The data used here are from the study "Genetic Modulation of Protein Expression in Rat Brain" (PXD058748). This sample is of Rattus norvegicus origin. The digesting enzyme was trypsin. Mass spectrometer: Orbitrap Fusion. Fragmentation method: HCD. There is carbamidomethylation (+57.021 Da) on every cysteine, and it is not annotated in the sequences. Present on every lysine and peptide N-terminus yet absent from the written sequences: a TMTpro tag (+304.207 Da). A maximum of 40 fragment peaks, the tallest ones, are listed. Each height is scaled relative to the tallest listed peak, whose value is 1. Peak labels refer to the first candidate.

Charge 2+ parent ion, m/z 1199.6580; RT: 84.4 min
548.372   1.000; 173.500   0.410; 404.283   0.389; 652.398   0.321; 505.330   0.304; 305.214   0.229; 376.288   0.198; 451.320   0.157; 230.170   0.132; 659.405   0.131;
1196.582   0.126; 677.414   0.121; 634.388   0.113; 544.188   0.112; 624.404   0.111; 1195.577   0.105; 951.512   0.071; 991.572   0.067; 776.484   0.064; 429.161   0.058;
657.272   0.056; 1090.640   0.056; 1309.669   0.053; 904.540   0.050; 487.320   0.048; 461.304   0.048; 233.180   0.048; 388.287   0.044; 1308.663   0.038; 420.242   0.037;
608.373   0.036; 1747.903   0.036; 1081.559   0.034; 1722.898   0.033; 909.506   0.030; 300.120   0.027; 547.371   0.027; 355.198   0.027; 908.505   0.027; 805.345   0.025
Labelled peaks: 451.320 y1, 548.372 y2, 677.414 y3, 776.484 y4, 904.540 y6, 991.572 y7, 1090.640 y8, 404.283 b1, 505.330 b2, 652.398 b3, 951.512 b6, 1195.577 b8, 1308.663 b9, 659.405 y3-H2O, 487.320 b2-H2O, 634.388 b3-H2O, 376.288 a1, 624.404 a3, 300.120 internal PSD, 429.161 internal PSDE, 544.188 internal PSDED, 657.272 internal PSDEDI, 305.214 whole tag, 1196.582 b8+i, 1309.669 b9+i
Possible sequences: {"VTFPSDEDIVSGAVEPK": "99%"}
Error: +3.7 ppm | Explained intensity: 80% | Backbone bonds with an ion: 12 of 16 | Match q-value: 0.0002 | Neutral mass: 2397.301 Da | Order not fixed by the main ion series: P4-D6, E7-D8, G12-A13